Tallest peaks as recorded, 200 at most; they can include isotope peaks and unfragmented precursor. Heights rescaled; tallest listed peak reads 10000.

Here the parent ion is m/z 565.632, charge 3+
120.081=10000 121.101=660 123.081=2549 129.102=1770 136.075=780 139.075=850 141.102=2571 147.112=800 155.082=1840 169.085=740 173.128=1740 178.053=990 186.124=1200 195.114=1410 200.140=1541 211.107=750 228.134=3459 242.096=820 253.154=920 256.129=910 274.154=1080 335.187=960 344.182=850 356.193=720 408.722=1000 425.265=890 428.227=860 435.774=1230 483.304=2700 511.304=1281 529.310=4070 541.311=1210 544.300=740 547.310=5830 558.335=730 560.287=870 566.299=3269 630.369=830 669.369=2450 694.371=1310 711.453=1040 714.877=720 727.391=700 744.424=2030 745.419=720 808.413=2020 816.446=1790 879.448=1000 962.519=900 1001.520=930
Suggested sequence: K(cam)QNIQFANFPM(ox)RK, 60%; else (cam)-KQNIQFANFPM(ox)RK, 25%; else something unlisted, 15%
These differ only in where the modification sits.
Precursor neutral mass: 1693.874 Da
Peak assignments under the best match:
  120.08 immonium F
  129.10 y1-H2O
  147.11 y1
  200.14 internal NI-CO
  228.13 internal NI
  274.15 y4 2+
  335.19 b5 2+
  356.19 internal QNI
  408.72 b6 2+
  428.23 b3
  483.30 y4-CH4SO
  541.31 b4
  544.30 precursor-CH4SO 3+
  547.31 y4
  630.37 y5-CH4SO
  669.37 b5
  694.37 y5
  808.41 y6
  816.45 b6
  879.45 y7
  962.52 y8-CH4SO
  1001.52 b8

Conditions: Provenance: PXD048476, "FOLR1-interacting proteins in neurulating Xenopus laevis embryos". The analysed material came from Xenopus laevis. Proteins were proteolysed with trypsin. Run on Q Exactive.